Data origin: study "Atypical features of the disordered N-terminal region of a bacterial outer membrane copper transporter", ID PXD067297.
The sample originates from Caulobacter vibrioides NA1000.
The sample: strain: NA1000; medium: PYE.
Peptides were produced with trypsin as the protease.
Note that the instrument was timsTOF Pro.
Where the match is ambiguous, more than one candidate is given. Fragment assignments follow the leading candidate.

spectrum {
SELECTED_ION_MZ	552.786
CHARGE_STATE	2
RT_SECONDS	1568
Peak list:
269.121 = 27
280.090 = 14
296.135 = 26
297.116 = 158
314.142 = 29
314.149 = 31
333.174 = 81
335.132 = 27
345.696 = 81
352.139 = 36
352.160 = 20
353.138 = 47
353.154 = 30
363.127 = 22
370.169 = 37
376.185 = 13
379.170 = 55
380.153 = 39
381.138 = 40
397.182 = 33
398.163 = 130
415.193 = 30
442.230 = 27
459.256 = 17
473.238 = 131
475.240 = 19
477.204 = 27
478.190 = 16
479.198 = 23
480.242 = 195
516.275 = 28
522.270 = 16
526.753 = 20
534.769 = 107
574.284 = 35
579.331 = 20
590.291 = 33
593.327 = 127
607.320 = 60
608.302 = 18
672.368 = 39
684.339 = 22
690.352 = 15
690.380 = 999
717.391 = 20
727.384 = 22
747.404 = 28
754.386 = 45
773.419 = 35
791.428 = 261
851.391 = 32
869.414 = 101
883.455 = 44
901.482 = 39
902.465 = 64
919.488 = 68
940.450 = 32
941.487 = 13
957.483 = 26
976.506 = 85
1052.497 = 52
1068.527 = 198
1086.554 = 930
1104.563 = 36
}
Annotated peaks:
* 333.174 = y3
* 480.242 = y4
* 593.327 = y5
* 690.380 = y6
* 345.696 = y6++
* 791.428 = y7
* 919.488 = y8
* 976.506 = y9
* 314.149 = b3
* 415.193 = b4
* 672.368 = y6-H2O
* 773.419 = y7-H2O
* 901.482 = y8-H2O
* 902.465 = y8-NH3
* 296.135 = b3-H2O
* 297.116 = b3-NH3
* 397.182 = b4-H2O
* 398.163 = b4-NH3
* 607.320 = b6-H2O
* 608.302 = b6-NH3
* 754.386 = b7-H2O
* 869.414 = b8-H2O
* 940.450 = b9-H2O
* 1104.563 = p
* 376.185 = internal LFD
* 459.256 = internal TPLF
* 473.238 = internal PLFD
Possible identities:
1. QGQTPLFDAK (confidence 99%)
Explained intensity: 57%; Backbone bonds with an ion: 7 of 9; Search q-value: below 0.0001; Organism: Caulobacter vibrioides; Observed mass: 1103.557 Da; Termini: one end was not made by the enzyme